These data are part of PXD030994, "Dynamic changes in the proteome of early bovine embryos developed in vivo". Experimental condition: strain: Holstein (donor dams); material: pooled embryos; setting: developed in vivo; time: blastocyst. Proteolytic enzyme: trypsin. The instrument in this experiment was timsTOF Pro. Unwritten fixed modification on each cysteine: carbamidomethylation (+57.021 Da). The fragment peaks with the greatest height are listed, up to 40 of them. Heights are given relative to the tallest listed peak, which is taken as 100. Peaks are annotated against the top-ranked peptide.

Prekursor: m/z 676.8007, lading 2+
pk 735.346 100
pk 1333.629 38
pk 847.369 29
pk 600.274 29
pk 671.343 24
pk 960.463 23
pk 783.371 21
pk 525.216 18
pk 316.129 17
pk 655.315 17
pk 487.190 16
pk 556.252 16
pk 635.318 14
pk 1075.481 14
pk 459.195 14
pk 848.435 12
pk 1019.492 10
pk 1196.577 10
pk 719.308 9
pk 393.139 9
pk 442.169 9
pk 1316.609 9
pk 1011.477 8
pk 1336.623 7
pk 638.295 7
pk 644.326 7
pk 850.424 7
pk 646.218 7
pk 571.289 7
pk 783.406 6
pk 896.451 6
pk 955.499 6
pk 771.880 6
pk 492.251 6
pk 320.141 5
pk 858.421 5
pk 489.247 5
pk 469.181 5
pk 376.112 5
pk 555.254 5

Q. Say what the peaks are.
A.
* 556.252 = y4
* 719.308 = y5
* 847.369 = y6
* 960.463 = y7
* 1075.481 = y8
* 393.139 = b3
* 492.251 = y4-CH4SO
* 655.315 = y5-CH4SO
* 783.371 = y6-CH4SO
* 1011.477 = y8-CH4SO
* 376.112 = b3-NH3

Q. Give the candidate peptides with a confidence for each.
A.
* NYDIQYFSM[+15.9949]R (0.99)

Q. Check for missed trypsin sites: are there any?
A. It has none.

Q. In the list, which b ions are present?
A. b3.

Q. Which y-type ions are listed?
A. y4, y5, y6, y7 and y8.